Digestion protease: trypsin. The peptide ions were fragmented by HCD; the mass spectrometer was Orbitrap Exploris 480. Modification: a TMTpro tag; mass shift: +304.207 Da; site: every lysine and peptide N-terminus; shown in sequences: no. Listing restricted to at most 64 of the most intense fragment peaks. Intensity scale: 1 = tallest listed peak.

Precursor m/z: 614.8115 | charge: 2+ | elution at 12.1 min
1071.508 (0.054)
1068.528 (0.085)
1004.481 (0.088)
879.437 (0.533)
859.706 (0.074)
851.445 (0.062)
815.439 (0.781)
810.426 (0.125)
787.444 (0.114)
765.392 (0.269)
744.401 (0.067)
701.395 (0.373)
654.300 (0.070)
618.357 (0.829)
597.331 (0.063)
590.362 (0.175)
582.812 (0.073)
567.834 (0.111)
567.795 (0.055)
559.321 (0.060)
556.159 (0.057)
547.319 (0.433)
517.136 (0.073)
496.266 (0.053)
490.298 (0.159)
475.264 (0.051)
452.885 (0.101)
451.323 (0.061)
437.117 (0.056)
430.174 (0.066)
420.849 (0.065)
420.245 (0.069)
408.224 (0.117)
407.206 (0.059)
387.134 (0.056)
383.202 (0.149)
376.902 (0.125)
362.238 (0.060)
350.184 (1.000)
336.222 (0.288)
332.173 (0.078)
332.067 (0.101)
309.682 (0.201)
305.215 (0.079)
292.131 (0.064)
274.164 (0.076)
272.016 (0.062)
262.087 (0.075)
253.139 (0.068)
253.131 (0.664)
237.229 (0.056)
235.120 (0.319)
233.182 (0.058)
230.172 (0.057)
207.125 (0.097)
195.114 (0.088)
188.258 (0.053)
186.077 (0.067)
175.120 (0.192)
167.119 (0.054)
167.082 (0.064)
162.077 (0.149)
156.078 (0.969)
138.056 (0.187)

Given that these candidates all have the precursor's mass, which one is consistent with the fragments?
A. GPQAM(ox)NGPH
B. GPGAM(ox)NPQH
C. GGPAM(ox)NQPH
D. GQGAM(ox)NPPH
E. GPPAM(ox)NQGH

D, that is, GQGAM(ox)NPPH. Matched ions (b and y): 3 for A, 2 for B, 3 for C, 9 for D and 2 for E.

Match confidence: 99%
Assignments: 156.078 y1+ | 167.119 internal PP-CO | 195.114 internal PP | 235.120 y2-H2O+ | 253.131 y2+ | 262.087 internal M(ox)N | 305.215 intact tag | 332.173 y3-H2O+ | 350.184 y3+ | 362.238 b1+ | 490.298 b2+ | 547.319 b3+ | 582.812 prec-CH4SO++ | 590.362 a4+ | 618.357 b4+ | 701.395 b5-CH4SO+ | 765.392 b5+ | 815.439 b6-CH4SO+ | 851.445 a6+ | 879.437 b6+